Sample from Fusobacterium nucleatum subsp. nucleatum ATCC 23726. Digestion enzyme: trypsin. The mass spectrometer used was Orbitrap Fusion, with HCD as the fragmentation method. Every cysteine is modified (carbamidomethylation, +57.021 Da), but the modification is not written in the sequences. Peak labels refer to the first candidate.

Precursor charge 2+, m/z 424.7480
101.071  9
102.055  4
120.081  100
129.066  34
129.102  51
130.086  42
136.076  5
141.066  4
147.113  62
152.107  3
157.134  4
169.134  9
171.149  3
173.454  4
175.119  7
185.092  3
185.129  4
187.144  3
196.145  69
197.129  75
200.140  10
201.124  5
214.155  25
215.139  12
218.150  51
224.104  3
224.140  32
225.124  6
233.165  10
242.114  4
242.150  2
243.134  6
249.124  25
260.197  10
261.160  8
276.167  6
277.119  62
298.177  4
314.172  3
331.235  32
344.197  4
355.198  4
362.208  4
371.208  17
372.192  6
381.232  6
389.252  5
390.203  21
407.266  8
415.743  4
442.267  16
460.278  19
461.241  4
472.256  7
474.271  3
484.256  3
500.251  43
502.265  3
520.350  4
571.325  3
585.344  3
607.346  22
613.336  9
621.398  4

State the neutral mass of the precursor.
The neutral mass is 847.481 Da, from (m/z − 1.00728) × 2.

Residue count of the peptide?
Number of residues: 7.

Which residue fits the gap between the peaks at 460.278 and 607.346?
gap=147.068; residue=phenylalanine (F); residue mass=147.068

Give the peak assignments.
ion	m/z
y1	147.113
y2	218.150
y3	331.235
y4	460.278
y5	607.346
b2	242.150
y1-18	129.102
y1-17	130.086
y2-18	200.140
y2-17	201.124
y4-18	442.267
b2-18	224.140
b2-17	225.124
b3-18	371.208
b3-17	372.192
b4-18	500.251
b5-18	613.336
a1	101.071
a2	214.155
precursor-18^2	415.743
int. LA-28	157.134
int. LA	185.129
int. EL-28	215.139
int. IF-28	233.165
int. EL	243.134
int. FE-28	249.124
int. IF	261.160
int. FE	277.119
int. ELA	314.172
int. IFE	390.203
int. FELA	461.241
E immonium	102.055
F immonium	120.081

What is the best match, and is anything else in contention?
QIFELAK
Estimated confidence: 0.99

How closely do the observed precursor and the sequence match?
With a calculated m/z of 424.7475, the error comes to +1.3 ppm.

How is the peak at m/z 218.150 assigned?
m/z 218.150 = y2; the last 2 residues (AK), charge 1+.

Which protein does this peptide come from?
N-acetylneuraminate lyase (nanA, Q8RDN6), residues 215 to 221.

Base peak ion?
m/z 120.081 represents F immonium, namely the immonium ion of phenylalanine.